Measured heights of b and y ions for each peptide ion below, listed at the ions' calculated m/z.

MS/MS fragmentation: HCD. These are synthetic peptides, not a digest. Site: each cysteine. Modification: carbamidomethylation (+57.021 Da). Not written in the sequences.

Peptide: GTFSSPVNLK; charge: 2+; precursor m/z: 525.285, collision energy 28
147.113 8 y1
159.076 21 b2
260.197 5 y2
285.684 5 y5 2+
306.145 3 b3
329.200 6 y6 2+
372.716 1 y7 2+
374.240 14 y3
393.177 6 b4
446.250 13 y8 2+
473.308 4 y4
480.209 2 b5
496.774 1 y9 2+
570.361 84 y5
657.393 74 y6
744.425 100 y7
891.493 41 y8
903.457 1 b9

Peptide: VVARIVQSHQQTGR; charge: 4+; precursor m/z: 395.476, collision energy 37
175.119 22 y1
199.144 7 b2
213.645 1 b4 2+
232.140 18 y2
333.188 34 y3
363.686 17 y6 2+
407.202 5 y7 2+
426.282 6 b4
460.920 16 y12 3+
461.247 74 y4
471.231 2 y8 2+
493.943 13 y13 3+
520.765 5 y9 2+
539.366 22 b5
589.305 100 y5
690.876 2 y12 2+
726.364 13 y6
813.396 22 y7
941.455 5 y8

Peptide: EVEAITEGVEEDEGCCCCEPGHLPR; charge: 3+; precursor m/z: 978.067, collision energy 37
175.119 25 y1
229.118 32 b2
272.172 80 y2
358.161 32 b3
385.256 36 y3
429.198 16 b4
522.315 12 y4
579.336 7 y5
676.389 100 y6
751.791 7 y12 2+
805.432 13 y7
816.313 5 y13 2+
965.462 15 y8
1125.493 20 y9
1195.959 5 y20 2+
1285.523 16 y10
1445.554 7 y11
1502.576 22 y12
1631.618 10 y13
1746.645 5 y14
1875.688 5 y15

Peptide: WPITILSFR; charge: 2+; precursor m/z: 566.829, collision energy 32
175.119 9 y1
284.139 12 b2
322.187 3 y2
397.223 11 b3
409.219 14 y3
473.790 28 y8 2+
498.271 2 b4
522.303 29 y4
611.355 1 b5
635.388 23 y5
736.435 100 y6
849.519 53 y7
946.572 93 y8

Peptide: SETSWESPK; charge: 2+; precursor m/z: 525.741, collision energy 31
147.113 7 y1
217.082 59 b2
244.166 31 y2
318.130 7 b3
323.663 2 y5 2+
331.198 32 y3
367.179 2 y6 2+
405.162 1 b4
417.703 2 y7 2+
460.240 16 y4
591.241 3 b5
646.320 30 y5
733.352 43 y6
834.399 100 y7
963.442 2 y8

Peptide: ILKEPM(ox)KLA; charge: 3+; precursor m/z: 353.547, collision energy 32
203.139 20 y2
227.175 5 b2
288.165 7 y5 2+
291.186 4 b5 2+
331.234 42 y3
416.733 31 y7 2+
428.752 7 b7 2+
473.276 8 y8 2+
478.269 11 y4
484.313 5 b4
575.322 100 y5
704.365 19 y6
832.460 8 y7

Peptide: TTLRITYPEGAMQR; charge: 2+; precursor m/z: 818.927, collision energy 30
175.119 89 y1
203.103 13 b2
472.288 36 b4
562.277 84 y5
788.372 100 y7
849.483 38 b7
951.435 49 y8
1052.483 55 y9
1075.578 57 b9
1165.567 48 y10
1203.637 21 b11
1462.736 36 b13